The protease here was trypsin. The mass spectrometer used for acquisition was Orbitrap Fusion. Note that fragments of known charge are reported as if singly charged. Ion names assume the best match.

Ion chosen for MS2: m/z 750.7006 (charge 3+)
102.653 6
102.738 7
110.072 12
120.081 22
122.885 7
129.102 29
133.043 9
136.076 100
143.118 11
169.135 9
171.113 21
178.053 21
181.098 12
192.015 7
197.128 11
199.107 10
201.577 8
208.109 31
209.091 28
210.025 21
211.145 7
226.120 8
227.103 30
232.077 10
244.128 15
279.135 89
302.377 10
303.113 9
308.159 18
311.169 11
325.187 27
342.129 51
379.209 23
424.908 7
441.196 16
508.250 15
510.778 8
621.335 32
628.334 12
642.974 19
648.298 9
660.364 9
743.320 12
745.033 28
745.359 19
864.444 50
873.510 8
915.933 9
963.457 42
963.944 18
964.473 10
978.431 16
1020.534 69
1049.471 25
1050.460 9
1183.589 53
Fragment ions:
F immonium	120.08
C(cam) immonium	133.04
Y immonium	136.08
PV-CO internal	169.14
PV internal	197.13
PE-CO internal	199.11
b2-H2O	208.11
b2-NH3	209.09
b2	226.12
PE internal	227.10
DK internal	244.13
C[+57.0215]AA internal	303.11
b3-NH3	308.16
y5++	311.17
b3	325.19
PED internal	342.13
y3	379.21
VPED internal	441.20
y4	508.25
y9++	510.78
y5	621.34
b6-H2O	648.30
prec-NH3+++	745.03
y7	864.44
y17++	963.46
b9-H2O	978.43
y9	1020.53
b10-H2O	1049.47
b10-NH3	1050.46
y10	1183.59
Peptide call: QPVPEDVC[+57.0215]AAYGVDKLEFGR (prob. 90%)
PTMs: carbamidomethylation on C8
Explained intensity: 66%
Bonds covered: 8 of 19
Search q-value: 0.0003
Order taken from the database: Q1-P2, P4-A10, G12-V13, D14-K15, F18-R20